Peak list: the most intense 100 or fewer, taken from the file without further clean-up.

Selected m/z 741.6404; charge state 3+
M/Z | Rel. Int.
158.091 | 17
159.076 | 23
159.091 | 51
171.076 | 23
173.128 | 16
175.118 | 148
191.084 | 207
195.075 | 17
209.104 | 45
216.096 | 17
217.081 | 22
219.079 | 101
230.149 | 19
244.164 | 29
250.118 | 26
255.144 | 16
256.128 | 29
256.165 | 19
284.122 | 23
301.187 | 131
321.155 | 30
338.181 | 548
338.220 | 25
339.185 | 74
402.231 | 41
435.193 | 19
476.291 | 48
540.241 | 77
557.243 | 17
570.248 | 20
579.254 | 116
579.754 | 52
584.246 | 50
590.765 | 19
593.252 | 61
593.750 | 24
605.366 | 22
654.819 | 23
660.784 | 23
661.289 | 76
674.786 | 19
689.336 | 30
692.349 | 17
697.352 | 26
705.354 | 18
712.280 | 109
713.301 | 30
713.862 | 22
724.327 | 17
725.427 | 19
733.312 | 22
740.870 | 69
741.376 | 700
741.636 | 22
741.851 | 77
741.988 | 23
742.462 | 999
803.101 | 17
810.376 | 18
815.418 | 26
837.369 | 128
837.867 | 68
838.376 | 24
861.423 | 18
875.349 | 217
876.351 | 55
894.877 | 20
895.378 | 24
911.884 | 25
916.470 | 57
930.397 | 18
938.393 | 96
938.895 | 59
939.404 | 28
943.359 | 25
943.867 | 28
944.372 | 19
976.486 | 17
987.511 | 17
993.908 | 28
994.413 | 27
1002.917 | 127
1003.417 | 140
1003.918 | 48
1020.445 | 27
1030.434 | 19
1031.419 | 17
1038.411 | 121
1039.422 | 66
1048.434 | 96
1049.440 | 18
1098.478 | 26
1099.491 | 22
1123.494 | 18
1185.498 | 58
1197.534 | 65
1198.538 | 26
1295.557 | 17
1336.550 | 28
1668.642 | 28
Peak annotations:
mz,ion
175.118,y1 +R
338.181,y2 +Y
540.241,y4 +SD
712.280,y6 +GD
875.349,y7 +Y
1038.411,y8 +Y
837.369,y14++
894.877,y15++ +N[Deamidated]
938.393,y16++ +S
1002.917,y17++ +E
219.079,b2 +SM
1048.434,b10
1185.498,b11 +H
593.252,b11++
674.786,b12++ +Y
943.359,b17++
158.091,y1-NH3
321.155,y2-NH3
435.193,y3-H2O
993.908,y17-H2O++
1030.434,b10-H2O
1031.419,b10-NH3
584.246,b11-H2O++
191.084,a2
1020.445,a10
741.636,precursor+++
217.081,internal ES
339.185,y2 iso1
593.750,b11++ iso1
837.867,y14++ iso1
876.351,y7 iso1
895.378,y15++ iso1
938.895,y16++ iso1
939.404,y16++ iso2
943.867,b17++ iso1
944.372,b17++ iso2
994.413,y17-H2O++ iso1
1003.417,y17++ iso1
1003.918,y17++ iso2
1039.422,y8 iso1
1049.440,b10 iso1
Matches: {"SMESN[Deamidated]GRPSTHYYGDSDYR": 0.99}
PTMs: deamidation on N5
Elemental formula: C92H131N27O36S
Calculated monoisotopic mass: 2221.8971 Da
Precursor error: +1.0 ppm
Bonds covered: 11 of 18
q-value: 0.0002
Protein: Protein bassoon (Bsn, O88737)
Protein positions: 3317-3335
Measured neutral mass: 2221.899 Da
Order not shown by the fragments: S1-M2, G6-T10, G14-D15, S16-D17

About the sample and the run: Taxonomy: Mus musculus. Sample conditions: genotype: wild type. Enzyme: trypsin. The measurements used Q Exactive Plus as the mass spectrometer and HCD for fragmentation.